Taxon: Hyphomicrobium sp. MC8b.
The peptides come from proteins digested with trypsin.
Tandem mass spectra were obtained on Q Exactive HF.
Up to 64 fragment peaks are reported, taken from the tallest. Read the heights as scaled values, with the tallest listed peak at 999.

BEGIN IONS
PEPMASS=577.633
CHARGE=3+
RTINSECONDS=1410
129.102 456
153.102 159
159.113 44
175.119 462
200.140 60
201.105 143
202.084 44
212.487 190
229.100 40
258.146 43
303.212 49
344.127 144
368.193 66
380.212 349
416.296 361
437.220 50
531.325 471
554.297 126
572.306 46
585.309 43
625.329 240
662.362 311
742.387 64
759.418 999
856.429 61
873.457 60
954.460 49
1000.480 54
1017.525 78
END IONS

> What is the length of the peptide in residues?
Peptide length = 17 residues.

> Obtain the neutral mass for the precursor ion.
The neutral mass is 1729.877 Da, from (m/z − 1.00728) × 3.

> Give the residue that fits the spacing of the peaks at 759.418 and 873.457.
The gap is 114.039, which matches asparagine (N), residue mass 114.043.

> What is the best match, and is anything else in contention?
EGAKSVAAGSNPMDLKR (prob. 99%)

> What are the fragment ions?
175.119 → y1
200.140 → y3-NH3++
201.105 → internal-PM-CO
202.084 → internal-SN
229.100 → internal-PM
258.146 → internal-SVA
303.212 → y2
344.127 → internal-PMD
368.193 → b4-H2O
380.212 → y6++
416.296 → y3
531.325 → y4
554.297 → b6-H2O
572.306 → b6
585.309 → internal-PMDLK
625.329 → b7-H2O
662.362 → y5
742.387 → y6-NH3
759.418 → y6
856.429 → y7-NH3
873.457 → y7
954.460 → b11-H2O
1000.480 → y9-NH3
1017.525 → y9